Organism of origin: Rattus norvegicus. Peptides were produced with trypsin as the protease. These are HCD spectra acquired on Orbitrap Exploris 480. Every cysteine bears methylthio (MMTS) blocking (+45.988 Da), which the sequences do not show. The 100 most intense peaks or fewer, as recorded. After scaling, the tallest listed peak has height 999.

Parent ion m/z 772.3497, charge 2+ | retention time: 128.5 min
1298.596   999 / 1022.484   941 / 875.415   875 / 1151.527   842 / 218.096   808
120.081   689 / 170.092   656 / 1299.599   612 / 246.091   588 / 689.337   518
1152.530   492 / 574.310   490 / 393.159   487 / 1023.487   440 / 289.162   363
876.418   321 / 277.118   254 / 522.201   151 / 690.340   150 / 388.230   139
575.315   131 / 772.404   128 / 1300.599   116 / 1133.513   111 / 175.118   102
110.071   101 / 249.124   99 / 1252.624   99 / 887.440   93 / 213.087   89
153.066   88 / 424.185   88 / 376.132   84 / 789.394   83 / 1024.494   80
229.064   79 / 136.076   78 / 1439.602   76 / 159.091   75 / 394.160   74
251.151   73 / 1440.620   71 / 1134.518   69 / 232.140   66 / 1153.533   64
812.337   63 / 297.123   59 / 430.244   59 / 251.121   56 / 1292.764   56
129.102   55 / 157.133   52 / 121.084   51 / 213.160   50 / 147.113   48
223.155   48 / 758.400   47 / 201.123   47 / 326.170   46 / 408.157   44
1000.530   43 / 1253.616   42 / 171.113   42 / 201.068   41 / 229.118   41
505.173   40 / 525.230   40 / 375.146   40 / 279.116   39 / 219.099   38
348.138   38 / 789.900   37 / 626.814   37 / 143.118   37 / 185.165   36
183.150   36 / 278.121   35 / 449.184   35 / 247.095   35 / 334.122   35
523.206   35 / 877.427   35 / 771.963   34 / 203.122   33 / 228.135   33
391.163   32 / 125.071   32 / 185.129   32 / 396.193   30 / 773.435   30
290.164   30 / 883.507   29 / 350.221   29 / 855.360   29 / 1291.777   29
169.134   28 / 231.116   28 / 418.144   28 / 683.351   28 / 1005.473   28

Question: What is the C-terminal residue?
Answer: The residue is arginine (R).

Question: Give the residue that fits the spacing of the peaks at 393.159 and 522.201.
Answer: The residue mass of glutamate (E) is 129.043, which matches the gap of 129.042.

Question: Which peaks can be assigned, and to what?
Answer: [(175.118, "y1"), (232.140, "y2"), (289.162, "y3"), (388.230, "y4"), (574.310, "y5"), (689.337, "y6"), (875.415, "y7"), (1022.484, "y8"), (1151.527, "y9"), (1298.596, "y10"), (246.091, "b2"), (393.159, "b3"), (522.201, "b4"), (1133.513, "y9-18"), (229.064, "b2-17"), (375.146, "b3-18"), (376.132, "b3-17"), (505.173, "b4-17"), (218.096, "a2"), (249.124, "int FE-28"), (251.121, "int MF-28"), (277.118, "int FE"), (279.116, "int MF"), (408.157, "int MFE"), (424.185, "int FEF"), (449.184, "int FWD"), (120.081, "immonium F"), (159.091, "immonium W"), (121.084, "immonium F M+1"), (219.099, "a2 M+1"), (247.095, "b2 M+1"), (278.121, "int FE M+1"), (290.164, "y3 M+1"), (394.160, "b3 M+1"), (523.206, "b4 M+1"), (575.315, "y5 M+1"), (690.340, "y6 M+1"), (876.418, "y7 M+1"), (877.427, "y7 M+2"), (1023.487, "y8 M+1"), (1024.494, "y8 M+2"), (1134.518, "y9-18 M+1"), (1152.530, "y9 M+1"), (1153.533, "y9 M+2"), (1299.599, "y10 M+1"), (1300.599, "y10 M+2")]

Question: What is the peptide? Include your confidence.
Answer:
1. NMFEFWDWVGGR 99%

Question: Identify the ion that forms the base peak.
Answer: You are looking at y10 at m/z 1298.596, which corresponds to the last 10 residues (FEFWDWVGGR), charge 1+.

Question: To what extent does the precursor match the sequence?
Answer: Expected m/z 772.3430; deviation +8.7 ppm.

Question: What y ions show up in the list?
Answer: y1, y2, y3, y4, y5, y6, y7, y8, y9 and y10.